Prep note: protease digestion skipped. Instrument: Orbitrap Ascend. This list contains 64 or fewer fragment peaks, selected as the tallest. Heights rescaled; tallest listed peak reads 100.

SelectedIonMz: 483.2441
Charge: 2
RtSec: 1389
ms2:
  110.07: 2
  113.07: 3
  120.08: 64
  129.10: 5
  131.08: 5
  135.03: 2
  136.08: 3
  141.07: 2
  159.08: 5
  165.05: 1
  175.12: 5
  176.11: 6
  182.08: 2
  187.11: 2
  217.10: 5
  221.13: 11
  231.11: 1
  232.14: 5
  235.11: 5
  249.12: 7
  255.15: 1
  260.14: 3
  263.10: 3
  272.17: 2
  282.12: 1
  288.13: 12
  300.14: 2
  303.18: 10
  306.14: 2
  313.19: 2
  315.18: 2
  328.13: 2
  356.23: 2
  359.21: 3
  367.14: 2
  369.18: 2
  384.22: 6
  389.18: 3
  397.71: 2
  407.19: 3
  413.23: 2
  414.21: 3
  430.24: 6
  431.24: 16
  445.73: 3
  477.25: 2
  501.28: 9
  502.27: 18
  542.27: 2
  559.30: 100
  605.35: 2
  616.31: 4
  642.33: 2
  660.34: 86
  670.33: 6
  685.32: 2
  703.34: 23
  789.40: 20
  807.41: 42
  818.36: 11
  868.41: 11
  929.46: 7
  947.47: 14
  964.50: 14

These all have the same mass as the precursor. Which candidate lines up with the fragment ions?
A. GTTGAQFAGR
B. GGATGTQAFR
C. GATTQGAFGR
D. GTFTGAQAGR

(D)

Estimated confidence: 99%
Matched peaks: 120.08: imm F | 131.08: a2 | 141.07: b2-H2O | 159.08: b2 | 175.12: y1 | 221.13: internal TF-CO | 231.11: internal TF-H2O | 232.14: y2 | 249.12: internal TF | 288.13: b3-H2O | 303.18: y3 | 306.14: b3 | 389.18: b4-H2O | 407.19: b4 | 413.23: y4-H2O | 414.21: y4-NH3 | 431.24: y4 | 445.73: y9-H2O++ | 502.27: y5 | 542.27: y6-NH3 | 559.30: y6 | 642.33: y7-H2O | 660.34: y7 | 789.40: y8-H2O | 807.41: y8
Apparently also in the isolation window: FDSDAASPR/2 at m/z 483.22, with 263.10: b2 | 272.17: y2 | 359.21: y3 | 430.24: y4 | 501.28: y5 | 703.34: y7 | 818.36: y8